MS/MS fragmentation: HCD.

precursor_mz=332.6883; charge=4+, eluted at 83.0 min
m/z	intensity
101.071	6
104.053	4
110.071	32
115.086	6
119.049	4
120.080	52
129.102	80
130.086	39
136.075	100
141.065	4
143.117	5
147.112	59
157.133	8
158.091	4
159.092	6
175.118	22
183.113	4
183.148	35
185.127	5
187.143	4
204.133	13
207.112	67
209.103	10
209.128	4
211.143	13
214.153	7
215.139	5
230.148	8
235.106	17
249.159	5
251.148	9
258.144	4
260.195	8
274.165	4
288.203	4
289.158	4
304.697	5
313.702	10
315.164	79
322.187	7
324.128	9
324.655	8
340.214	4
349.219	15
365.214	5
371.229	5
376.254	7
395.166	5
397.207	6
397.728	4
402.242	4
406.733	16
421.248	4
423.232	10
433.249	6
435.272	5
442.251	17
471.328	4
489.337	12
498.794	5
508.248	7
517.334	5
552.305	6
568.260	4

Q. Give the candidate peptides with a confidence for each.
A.
- AYPLADAHLTKK - very high, 99%

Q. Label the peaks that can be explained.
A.
| m/z | ion |
|---|---|
| 147.112 | y1+ |
| 376.254 | y3+ |
| 489.337 | y4+ |
| 313.702 | y5++ |
| 349.219 | y6++ |
| 406.733 | y7++ |
| 442.251 | y8++ |
| 498.794 | y9++ |
| 365.214 | y10+++ |
| 274.165 | y10++++ |
| 235.106 | b2+ |
| 129.102 | y1-H2O+ |
| 130.086 | y1-NH3+ |
| 471.328 | y4-H2O+ |
| 304.697 | y5-H2O++ |
| 340.214 | y6-H2O++ |
| 397.728 | y7-H2O++ |
| 433.249 | y8-H2O++ |
| 207.112 | a2+ |
| 157.133 | internal LA-CO |
| 183.148 | internal PL-CO |
| 185.127 | internal LA |
| 187.143 | internal LT-CO |
| 209.103 | internal AH |
| 211.143 | internal PL |
| 215.139 | internal LT |
| 230.148 | internal TK |
| 251.148 | internal HL |
| 322.187 | internal AHL |
| 324.128 | internal DAH |
| 395.166 | internal ADAH |
| 397.207 | internal PLAD |
| 423.232 | internal AHLT |
| 110.071 | imm. H |
| 136.075 | imm. Y |